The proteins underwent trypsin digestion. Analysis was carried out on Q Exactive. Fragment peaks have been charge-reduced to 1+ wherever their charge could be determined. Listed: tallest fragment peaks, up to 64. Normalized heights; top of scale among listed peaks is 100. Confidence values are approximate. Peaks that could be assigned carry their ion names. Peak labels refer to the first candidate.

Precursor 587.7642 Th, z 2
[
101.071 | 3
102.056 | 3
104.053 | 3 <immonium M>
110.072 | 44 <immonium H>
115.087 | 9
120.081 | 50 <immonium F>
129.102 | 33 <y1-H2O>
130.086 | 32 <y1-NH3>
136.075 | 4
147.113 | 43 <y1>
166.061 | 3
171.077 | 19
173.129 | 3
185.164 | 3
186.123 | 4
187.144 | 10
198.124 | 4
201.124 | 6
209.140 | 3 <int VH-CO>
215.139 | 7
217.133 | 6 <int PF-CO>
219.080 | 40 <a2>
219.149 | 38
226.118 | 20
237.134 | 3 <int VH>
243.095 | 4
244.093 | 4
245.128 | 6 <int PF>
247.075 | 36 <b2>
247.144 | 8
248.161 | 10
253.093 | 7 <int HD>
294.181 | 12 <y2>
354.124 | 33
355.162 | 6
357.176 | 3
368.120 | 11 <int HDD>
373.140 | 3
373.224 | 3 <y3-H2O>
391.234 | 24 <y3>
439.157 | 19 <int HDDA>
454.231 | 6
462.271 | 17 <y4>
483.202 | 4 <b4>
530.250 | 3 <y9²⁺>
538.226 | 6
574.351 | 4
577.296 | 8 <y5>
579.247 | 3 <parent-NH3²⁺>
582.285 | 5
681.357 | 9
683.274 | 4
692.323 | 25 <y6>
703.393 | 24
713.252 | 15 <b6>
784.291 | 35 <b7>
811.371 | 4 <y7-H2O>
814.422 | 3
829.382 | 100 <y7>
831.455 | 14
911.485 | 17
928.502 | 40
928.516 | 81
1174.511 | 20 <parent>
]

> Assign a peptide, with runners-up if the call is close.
{"DMVHDDAPFK": 0.99}

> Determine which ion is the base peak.
At m/z 829.382 the ion is y7, which denotes the last 7 residues (HDDAPFK), charge 1+.